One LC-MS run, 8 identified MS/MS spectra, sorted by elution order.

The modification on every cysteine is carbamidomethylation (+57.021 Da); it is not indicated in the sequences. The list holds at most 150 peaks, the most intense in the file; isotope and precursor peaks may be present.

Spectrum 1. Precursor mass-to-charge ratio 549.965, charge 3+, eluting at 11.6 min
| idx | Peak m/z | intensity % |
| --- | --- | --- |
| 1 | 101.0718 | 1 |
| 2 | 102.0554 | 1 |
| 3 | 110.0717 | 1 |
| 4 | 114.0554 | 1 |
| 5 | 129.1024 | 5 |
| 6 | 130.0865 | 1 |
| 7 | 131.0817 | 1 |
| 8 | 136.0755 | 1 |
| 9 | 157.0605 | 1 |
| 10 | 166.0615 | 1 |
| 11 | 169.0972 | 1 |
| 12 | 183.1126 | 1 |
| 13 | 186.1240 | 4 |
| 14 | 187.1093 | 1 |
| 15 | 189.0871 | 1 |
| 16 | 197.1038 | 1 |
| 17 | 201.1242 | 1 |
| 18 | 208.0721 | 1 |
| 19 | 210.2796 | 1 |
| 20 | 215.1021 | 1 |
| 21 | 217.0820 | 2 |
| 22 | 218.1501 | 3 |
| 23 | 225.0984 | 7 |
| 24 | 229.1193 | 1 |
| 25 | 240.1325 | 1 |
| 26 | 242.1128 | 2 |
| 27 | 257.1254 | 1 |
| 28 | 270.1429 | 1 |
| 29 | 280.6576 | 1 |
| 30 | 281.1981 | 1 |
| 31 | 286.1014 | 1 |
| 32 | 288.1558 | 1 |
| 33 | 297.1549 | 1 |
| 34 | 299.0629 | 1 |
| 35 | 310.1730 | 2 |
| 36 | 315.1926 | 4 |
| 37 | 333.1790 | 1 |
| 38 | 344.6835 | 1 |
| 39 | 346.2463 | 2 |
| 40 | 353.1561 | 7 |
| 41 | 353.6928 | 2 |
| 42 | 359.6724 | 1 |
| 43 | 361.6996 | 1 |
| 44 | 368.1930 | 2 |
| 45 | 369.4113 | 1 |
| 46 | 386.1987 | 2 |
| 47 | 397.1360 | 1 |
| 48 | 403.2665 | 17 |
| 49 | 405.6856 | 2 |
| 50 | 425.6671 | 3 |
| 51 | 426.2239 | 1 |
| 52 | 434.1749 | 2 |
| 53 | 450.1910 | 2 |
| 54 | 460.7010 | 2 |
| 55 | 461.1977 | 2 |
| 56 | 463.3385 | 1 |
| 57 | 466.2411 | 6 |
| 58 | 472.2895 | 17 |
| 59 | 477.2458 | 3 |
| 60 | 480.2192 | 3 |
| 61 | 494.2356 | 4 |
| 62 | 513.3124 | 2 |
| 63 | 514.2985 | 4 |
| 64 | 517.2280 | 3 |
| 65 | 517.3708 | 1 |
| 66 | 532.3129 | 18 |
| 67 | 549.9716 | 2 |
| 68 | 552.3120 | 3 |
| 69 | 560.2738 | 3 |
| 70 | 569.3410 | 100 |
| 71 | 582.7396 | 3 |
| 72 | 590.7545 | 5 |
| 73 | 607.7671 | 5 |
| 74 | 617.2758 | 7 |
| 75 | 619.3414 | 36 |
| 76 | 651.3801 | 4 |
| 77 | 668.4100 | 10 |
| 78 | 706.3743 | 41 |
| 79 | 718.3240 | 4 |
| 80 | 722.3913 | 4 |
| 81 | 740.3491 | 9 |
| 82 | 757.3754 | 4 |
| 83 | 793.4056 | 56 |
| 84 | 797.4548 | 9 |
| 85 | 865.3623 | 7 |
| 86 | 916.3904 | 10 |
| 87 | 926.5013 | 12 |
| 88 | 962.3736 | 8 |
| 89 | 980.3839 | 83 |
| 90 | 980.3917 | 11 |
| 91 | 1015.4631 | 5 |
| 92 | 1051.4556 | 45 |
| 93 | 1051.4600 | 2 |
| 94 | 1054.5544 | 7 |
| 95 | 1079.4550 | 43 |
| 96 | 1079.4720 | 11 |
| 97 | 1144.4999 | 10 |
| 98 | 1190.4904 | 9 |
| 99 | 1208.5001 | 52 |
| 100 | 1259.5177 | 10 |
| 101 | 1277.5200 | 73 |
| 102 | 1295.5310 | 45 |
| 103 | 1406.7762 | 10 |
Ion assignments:
101.07: imm Q
102.06: imm E
110.07: imm H
197.10: a2
225.10: b2
353.16: b3
361.70: b6++
426.22: b7++
466.24: b4
472.29: y4
552.31: y5-NH3
569.34: y5
651.38: y6-NH3
668.41: y6
722.39: b6
797.45: y7
926.50: y8
1054.55: y9
1406.78: y12-NH3
Sequence: SHQLKQEEVPPTVR
Assignment confidence: 99%

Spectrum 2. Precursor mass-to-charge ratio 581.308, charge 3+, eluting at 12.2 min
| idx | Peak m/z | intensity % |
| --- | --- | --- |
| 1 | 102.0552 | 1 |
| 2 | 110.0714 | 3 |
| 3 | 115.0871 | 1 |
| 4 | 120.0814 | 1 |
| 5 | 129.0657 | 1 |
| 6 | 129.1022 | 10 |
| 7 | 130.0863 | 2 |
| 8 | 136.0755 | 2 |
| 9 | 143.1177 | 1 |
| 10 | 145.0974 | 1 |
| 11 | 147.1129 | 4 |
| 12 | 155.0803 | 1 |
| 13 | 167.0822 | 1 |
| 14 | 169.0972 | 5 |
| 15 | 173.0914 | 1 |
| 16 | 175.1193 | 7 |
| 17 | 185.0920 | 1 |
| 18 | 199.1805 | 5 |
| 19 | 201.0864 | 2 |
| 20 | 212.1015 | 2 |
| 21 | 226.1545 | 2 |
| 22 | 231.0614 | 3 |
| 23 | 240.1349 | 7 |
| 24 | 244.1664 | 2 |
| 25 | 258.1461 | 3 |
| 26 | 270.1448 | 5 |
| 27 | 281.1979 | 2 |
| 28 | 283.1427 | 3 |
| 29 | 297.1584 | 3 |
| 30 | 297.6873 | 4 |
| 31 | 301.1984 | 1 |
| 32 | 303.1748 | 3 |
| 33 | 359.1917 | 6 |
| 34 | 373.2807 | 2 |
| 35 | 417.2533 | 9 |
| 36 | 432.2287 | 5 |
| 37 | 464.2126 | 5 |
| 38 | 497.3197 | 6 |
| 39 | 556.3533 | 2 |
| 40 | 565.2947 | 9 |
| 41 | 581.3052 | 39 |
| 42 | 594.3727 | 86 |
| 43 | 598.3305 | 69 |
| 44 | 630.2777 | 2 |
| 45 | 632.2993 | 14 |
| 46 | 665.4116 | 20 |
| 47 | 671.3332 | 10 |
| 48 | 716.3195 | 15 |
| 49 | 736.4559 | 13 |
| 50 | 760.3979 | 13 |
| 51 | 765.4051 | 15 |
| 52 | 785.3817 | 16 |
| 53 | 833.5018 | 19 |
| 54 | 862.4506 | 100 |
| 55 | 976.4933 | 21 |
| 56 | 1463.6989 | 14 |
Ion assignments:
102.06: imm E
129.10: y1-H2O
130.09: y1-NH3
147.11: y1
167.08: internal PS-H2O
169.10: internal PA
185.09: internal PS
212.10: internal NP
240.13: b2-NH3
283.14: y5++
581.31: precursor+++
598.33: b5
765.41: y7
862.45: y8
976.49: y9
Sequence: KQLNNPANPSLETSTK
Assignment confidence: 90%

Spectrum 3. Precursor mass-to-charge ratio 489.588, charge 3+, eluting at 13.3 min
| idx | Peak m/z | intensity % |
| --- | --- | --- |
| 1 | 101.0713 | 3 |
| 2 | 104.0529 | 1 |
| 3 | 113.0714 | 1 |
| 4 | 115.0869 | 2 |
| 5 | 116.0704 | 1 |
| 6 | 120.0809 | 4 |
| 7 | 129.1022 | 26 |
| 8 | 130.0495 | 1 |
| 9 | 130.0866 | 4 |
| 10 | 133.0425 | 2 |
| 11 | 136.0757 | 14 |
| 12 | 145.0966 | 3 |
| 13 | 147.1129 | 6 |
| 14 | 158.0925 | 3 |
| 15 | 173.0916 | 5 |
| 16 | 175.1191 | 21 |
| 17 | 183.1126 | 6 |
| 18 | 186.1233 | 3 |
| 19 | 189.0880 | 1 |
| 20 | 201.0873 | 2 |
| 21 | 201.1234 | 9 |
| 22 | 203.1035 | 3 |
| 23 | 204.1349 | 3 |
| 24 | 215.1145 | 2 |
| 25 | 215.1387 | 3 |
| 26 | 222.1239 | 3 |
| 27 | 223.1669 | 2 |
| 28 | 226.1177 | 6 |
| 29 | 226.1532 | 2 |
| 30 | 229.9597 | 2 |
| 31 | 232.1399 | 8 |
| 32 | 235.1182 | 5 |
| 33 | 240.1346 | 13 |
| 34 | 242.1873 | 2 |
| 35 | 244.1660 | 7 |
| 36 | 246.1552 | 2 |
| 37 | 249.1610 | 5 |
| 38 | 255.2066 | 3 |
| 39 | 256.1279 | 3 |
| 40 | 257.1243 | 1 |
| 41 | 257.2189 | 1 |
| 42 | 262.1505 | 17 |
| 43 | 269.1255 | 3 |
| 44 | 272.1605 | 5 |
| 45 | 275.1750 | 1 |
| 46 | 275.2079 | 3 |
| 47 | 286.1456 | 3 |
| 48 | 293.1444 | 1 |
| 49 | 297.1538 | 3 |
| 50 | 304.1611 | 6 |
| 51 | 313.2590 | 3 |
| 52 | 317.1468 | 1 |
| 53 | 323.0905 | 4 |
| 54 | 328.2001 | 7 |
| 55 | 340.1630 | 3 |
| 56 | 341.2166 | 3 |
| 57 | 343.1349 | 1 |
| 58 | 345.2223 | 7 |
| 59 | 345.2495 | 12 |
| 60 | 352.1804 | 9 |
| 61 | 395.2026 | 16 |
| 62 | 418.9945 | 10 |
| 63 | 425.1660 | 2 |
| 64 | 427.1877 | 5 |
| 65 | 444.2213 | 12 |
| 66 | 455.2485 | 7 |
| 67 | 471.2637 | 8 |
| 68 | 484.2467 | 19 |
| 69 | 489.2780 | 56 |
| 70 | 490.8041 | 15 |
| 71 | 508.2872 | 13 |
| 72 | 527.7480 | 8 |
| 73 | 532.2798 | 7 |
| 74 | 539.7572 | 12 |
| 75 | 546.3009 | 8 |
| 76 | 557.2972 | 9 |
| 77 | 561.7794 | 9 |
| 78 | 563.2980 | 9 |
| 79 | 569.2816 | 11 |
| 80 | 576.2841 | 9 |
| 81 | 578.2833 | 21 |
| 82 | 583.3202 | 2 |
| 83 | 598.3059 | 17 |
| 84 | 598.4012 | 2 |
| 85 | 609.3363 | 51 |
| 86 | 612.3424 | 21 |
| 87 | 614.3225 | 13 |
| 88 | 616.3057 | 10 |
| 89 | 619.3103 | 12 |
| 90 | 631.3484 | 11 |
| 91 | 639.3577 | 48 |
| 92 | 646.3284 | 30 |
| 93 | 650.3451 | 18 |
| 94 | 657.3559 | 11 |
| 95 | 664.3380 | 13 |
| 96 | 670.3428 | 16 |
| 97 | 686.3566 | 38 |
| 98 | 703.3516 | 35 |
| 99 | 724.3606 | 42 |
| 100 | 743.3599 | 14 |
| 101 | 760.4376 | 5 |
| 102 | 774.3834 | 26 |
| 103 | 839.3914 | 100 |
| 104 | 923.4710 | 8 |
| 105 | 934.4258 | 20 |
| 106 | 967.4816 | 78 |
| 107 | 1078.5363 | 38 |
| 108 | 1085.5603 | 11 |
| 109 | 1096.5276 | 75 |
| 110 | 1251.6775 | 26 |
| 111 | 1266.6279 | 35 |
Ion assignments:
136.08: imm Y
145.10: internal TA-CO
158.09: y1-NH3
173.09: internal TA
175.12: y1
183.11: b2-H2O
201.12: b2
215.11: y2-NH3
215.14: internal TL
232.14: y2
244.17: a3
272.16: b3
395.20: y3
484.25: y8++
508.29: y4
539.76: y9-H2O++
598.31: y10++
609.34: y5
724.36: y6
839.39: y7
967.48: y8
1096.53: y9
1266.63: y11
Sequence: VTAVEKDDTLYGR
Assignment confidence: 99%

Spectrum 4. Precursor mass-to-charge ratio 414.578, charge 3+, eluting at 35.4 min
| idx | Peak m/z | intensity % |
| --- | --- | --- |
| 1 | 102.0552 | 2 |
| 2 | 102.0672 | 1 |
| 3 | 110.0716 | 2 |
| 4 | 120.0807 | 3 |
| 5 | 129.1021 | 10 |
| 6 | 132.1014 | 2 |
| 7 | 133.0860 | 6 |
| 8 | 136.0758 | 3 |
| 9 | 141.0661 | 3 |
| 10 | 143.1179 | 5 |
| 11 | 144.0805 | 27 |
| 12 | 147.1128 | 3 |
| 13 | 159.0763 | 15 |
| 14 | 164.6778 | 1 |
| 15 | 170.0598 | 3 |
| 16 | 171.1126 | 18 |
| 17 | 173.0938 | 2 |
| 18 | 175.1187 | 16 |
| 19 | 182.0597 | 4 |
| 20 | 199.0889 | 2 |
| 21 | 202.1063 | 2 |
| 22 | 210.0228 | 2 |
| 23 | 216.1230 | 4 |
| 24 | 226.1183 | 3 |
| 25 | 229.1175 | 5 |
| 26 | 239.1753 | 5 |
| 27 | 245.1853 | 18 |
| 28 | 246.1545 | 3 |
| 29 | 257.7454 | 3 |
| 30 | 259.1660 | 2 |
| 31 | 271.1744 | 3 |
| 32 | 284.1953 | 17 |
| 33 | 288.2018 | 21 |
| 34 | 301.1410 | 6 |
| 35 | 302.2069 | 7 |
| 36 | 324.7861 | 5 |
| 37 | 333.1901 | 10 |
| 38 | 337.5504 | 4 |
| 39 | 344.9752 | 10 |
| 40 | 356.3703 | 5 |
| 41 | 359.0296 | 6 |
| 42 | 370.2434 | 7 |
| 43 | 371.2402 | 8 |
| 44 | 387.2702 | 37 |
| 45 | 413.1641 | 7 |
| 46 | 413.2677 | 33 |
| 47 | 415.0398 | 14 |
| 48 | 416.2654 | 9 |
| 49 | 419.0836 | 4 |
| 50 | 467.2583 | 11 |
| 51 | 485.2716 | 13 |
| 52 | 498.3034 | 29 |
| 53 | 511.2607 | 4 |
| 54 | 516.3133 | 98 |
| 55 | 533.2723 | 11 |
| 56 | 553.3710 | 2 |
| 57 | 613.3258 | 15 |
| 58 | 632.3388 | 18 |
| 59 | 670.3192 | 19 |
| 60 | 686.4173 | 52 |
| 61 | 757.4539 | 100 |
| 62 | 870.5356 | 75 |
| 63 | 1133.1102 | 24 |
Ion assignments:
102.06: imm E
143.12: internal GL-CO
159.08: a2
171.11: internal GL
175.12: y1
229.12: internal EV
271.17: y2-NH3
288.20: y2
370.24: y3-NH3
387.27: y3
467.26: b5-H2O
485.27: b5
498.30: y4-H2O
516.31: y4
613.33: b7
686.42: y6
757.45: y7
870.54: y8
Sequence: DAGKIAGLEVLR
Assignment confidence: 99%

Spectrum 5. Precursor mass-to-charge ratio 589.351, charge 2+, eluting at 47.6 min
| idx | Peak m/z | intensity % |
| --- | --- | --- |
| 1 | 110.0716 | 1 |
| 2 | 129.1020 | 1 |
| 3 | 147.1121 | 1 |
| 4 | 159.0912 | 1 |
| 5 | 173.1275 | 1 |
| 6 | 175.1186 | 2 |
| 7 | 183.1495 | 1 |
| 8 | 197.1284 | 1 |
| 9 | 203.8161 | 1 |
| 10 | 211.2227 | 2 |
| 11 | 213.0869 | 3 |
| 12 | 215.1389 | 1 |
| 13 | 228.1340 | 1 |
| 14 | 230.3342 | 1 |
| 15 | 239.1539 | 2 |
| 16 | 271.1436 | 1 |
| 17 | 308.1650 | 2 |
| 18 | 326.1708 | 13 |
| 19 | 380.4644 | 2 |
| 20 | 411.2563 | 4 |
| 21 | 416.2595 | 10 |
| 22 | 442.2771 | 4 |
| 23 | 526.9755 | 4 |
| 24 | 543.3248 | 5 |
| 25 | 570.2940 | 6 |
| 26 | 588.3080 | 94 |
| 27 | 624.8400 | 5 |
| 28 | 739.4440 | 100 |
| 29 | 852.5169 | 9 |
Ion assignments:
175.12: y1
183.15: a2
197.13: internal PV
213.09: internal PD
326.17: b3
411.26: internal IPVT
442.28: y4
543.32: y5
739.44: y7
Sequence: LPDIPVTPGLR
Assignment confidence: 99%

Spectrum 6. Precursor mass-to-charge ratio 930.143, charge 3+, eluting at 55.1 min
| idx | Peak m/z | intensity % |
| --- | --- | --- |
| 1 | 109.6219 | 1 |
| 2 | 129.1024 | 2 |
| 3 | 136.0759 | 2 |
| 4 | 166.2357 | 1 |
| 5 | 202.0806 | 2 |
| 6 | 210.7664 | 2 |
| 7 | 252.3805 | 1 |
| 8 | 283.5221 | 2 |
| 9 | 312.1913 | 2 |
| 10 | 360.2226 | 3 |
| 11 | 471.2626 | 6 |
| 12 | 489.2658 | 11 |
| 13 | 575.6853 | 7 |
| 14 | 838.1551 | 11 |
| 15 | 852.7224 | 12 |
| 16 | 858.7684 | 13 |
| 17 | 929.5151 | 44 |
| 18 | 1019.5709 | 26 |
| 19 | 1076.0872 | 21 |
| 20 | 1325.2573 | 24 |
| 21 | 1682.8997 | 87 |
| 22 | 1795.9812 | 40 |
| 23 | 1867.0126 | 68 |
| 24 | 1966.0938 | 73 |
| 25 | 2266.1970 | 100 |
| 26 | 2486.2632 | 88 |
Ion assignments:
129.10: y1-H2O
136.08: imm Y
202.08: b3
360.22: y3
489.27: y4
1076.09: y20++
1682.90: y15
1795.98: y16
1867.01: y17
1966.09: y18
2266.20: y21
2486.26: y23
Sequence: GGSTGYDNAVALPARADAEELLKENVK
Assignment confidence: 90%

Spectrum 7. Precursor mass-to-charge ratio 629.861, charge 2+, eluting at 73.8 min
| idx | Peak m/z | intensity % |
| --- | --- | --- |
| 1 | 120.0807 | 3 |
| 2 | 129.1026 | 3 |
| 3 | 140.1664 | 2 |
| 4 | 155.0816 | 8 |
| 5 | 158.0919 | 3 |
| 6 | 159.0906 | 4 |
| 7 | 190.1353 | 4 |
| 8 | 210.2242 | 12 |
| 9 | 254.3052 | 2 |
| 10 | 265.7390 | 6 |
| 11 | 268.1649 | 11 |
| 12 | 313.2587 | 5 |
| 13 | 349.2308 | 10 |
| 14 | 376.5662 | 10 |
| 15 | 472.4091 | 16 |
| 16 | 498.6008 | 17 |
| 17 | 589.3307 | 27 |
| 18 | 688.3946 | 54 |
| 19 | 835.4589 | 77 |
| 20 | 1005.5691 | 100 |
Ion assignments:
120.08: imm F
129.10: a2
155.08: internal PG
158.09: y1-NH3
268.16: internal PGL
589.33: y5
688.39: y6
835.46: y7
1005.57: y9
Sequence: GVPGLFVLSVDR
Assignment confidence: 90%

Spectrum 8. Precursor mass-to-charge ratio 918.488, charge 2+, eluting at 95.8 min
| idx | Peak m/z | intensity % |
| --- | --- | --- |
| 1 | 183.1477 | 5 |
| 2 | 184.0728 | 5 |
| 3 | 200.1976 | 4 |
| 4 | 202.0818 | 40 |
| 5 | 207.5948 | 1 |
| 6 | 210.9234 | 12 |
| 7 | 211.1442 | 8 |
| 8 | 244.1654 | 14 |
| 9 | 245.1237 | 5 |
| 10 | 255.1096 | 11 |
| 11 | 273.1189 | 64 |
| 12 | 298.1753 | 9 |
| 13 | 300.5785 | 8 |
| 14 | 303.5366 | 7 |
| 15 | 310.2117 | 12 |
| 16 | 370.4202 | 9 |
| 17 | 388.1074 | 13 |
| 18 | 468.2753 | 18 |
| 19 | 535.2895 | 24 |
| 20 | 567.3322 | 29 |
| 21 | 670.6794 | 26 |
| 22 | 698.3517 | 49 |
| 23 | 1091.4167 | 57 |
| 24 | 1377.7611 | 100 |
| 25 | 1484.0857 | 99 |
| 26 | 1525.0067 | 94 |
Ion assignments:
183.15: internal PL-CO
184.07: b2-H2O
202.08: b2
211.14: internal PL
244.17: y2
245.12: a3
255.11: b3-H2O
273.12: b3
298.18: internal SPL
310.21: internal PLV
535.29: y4
567.33: internal PLVAW
698.35: y5
1377.76: y11
Sequence: NSAVSPLVAWIYYQPK
Assignment confidence: 90%

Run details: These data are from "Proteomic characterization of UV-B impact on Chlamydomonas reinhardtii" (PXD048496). Species: Chlamydomonas reinhardtii. Conditions of this sample: material: cells, membrane-enriched pellet; treatment: control (UV-B blocked); time: 16 h; medium: High Salt Medium. Protein digestion was performed with trypsin. The mass spectrometer was Q Exactive HF.